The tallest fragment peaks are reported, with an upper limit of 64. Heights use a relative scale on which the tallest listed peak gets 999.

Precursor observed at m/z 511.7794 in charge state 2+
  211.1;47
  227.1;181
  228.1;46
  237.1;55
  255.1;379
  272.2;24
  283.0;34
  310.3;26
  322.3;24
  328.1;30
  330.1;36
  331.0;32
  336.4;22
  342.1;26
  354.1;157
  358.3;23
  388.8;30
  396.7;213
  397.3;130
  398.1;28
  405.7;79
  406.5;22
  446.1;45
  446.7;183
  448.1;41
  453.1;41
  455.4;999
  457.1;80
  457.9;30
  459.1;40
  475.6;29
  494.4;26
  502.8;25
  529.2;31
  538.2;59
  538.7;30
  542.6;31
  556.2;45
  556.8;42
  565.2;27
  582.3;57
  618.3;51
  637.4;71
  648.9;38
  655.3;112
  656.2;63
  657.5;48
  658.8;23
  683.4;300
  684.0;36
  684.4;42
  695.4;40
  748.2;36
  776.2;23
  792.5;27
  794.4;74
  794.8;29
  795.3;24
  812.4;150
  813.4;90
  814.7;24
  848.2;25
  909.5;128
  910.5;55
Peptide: LPETEVVHV
ID confidence: 0.99
PTMs: none; Calculated mass: 1021.5444 Da; Intensity explained: 53%; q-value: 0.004; Cleavage: one end was not made by the enzyme; Residues the ladder does not order: H8-V9
Peaks accounted for: 455.4: y(8)(2+), 255.1: y(2), 683.4: y(6), 227.1: y(4)(2+), 354.1: y(3), 812.4: y(7), 909.5: y(8), 813.4: y(7) 13C, 794.4: y(7)-H2O, 582.3: y(5), 237.1: y(2)-H2O, 910.5: y(8) 13C, 211.1: b(2)

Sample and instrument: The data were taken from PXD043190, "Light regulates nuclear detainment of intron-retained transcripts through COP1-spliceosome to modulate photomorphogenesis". This sample is of Arabidopsis thaliana origin. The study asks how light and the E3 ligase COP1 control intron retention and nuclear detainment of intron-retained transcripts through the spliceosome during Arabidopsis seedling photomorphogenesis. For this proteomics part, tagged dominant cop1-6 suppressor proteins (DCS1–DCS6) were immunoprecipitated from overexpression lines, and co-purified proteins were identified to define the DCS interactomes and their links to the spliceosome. Sample conditions: genotype: DCS6 overexpression (YFP tag); treatment: immunoprecipitation bait DCS6 (YFP tag). Protein cleavage by trypsin. The instrument in this experiment was Orbitrap Fusion; ions were fragmented by HCD. Fragments were measured at unit resolution, so match them within 0.5 m/z.